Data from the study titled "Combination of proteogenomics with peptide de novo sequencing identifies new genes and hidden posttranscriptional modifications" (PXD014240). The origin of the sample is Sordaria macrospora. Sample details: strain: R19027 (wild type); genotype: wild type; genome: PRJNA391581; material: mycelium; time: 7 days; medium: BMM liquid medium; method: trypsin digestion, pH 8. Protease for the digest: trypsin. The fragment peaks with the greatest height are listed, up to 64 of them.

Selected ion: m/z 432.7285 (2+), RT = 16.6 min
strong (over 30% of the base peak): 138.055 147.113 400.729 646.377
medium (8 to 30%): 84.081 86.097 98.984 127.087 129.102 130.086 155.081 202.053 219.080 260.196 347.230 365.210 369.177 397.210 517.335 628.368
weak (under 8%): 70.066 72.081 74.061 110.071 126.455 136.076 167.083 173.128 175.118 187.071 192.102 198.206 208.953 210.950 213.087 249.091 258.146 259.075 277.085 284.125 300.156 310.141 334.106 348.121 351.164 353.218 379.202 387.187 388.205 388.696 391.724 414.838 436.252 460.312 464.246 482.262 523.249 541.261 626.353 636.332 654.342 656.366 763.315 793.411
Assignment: AM[+15.9949]EGLSIK, probability 0.99
Modified residues: oxidation on M2
Elemental formula: C36H65N9O13S
Intensity explained: 60%
Bond coverage: 7 of 7
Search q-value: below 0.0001
Protein: Globin-sensor domain-containing protein (SMACR_00294, A0A8S9A5U9)
Protein's organism: Sordaria macrospora
Order not fixed by the main ion series: none
Explained peaks:
y(6)+: 646.377
parent-CH4SO++: 400.729
y(1)+: 147.113
y(5)+: 517.335
b(2)+: 219.080
y(7)-CH4SO++: 365.210
immonium L/I: 86.097
b(2)-CH4SO+: 155.081
y(1)-H2O+: 129.102
y(1)-NH3+: 130.086
y(3)+: 347.230
immonium K-NH3: 84.081
y(6)-H2O+: 628.368
y(7)++: 397.210
y(2)+: 260.196
b(3)-CH4SO+: 284.125
b(6)-CH4SO+: 541.261
b(7)-CH4SO+: 654.342
internal EGLS: 387.187
y(7)-NH3++: 388.696
internal GLS: 258.146
y(4)+: 460.312
b(3)+: 348.121
internal EGL: 300.156
y(7)+: 793.411
internal M[+15.9949]EG: 334.106
y(7)-H2O++: 388.205